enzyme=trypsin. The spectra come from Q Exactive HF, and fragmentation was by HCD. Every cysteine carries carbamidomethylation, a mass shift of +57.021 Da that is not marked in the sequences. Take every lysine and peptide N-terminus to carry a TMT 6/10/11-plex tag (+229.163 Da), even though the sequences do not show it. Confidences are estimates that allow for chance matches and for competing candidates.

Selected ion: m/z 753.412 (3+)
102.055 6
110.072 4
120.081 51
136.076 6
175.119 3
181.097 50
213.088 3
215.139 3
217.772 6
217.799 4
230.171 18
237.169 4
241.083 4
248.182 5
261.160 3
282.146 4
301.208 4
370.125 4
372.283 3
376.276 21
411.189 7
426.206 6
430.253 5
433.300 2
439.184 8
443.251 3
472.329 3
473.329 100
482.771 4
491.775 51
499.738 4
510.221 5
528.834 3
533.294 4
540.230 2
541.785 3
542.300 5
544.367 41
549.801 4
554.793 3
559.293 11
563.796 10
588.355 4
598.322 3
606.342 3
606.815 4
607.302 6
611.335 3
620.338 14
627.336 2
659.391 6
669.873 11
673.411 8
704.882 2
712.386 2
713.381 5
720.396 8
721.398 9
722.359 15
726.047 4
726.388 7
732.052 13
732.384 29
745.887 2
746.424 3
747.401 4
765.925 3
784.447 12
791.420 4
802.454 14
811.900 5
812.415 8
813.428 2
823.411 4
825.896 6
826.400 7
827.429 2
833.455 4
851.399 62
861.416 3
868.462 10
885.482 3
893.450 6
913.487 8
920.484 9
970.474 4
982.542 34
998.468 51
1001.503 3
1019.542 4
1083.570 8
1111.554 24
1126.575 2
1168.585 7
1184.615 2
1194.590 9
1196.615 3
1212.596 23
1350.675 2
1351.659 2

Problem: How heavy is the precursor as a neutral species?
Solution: Multiplying (m/z − 1.00728) by 3 gives a neutral mass of 2257.214 Da.

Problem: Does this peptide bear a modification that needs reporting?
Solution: None.

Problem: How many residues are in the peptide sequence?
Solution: It contains 17 residues.

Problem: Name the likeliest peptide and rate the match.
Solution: RFSFSGNTLVSSSADPK (prob. 99%)

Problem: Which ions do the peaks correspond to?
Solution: 473.329: y2, 120.081: F immonium, 376.276: y1, 230.171: cleaved tag, 620.338: b9 2+, 669.873: b10 2+, 563.796: b8 2+, 920.484: y7, 659.391: y4, 893.450: b15 2+, 713.381: b11 2+, 747.401: precursor-H2O 3+, 791.420: b13-H2O 2+, 237.169: y2 2+, 588.355: y3, 833.455: y6, 746.424: y5, 611.335: b9-H2O 2+, 554.793: b8-H2O 2+, 1126.575: b8, 827.429: b14-NH3 2+, 704.882: b11-NH3 2+

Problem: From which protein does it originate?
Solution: Glucosidase II alpha subunit (Ganab, D3ZAN3), residues 886 to 902; it is shared, with other genes numbering 1.